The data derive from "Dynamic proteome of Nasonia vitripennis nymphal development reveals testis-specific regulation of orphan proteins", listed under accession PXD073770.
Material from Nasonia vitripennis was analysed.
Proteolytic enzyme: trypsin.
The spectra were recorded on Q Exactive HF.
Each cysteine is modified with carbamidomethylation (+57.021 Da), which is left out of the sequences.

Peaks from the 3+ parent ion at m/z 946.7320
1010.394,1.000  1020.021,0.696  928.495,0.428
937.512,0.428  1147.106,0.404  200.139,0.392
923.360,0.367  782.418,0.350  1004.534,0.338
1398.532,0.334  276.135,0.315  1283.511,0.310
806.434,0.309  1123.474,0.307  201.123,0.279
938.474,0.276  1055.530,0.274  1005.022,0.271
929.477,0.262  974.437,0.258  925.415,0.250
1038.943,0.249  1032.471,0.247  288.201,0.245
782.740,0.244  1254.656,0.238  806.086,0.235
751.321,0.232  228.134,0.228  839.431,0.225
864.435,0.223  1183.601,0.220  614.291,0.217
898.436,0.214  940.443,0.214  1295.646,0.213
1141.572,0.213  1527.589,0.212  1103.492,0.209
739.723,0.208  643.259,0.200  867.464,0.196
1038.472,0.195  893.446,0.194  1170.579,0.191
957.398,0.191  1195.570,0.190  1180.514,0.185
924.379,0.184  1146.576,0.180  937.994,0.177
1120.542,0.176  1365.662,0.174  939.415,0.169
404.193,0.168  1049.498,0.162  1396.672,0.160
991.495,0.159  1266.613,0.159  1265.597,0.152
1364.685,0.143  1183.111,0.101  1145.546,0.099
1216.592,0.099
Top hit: QVFQQMYGESLEDCISGDCSGHYK, probability 90%
Modifications: only the fixed ones; Chemical formula: C119H176N32O43S3; Share of listed intensity explained: 27%; Backbone bonds with an ion: 9 of 23; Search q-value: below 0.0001; Precursor neutral mass: 2837.174 Da
Matched peaks:
a2	200.139
b2	228.134
int FQQ	404.193
b5-17	614.291
y6	751.321
y8	923.360
b7	925.415
y17(2+)	957.398
y9	1010.394
y10	1123.474
b10-18	1180.514
y11	1283.511
y12	1398.532
y13	1527.589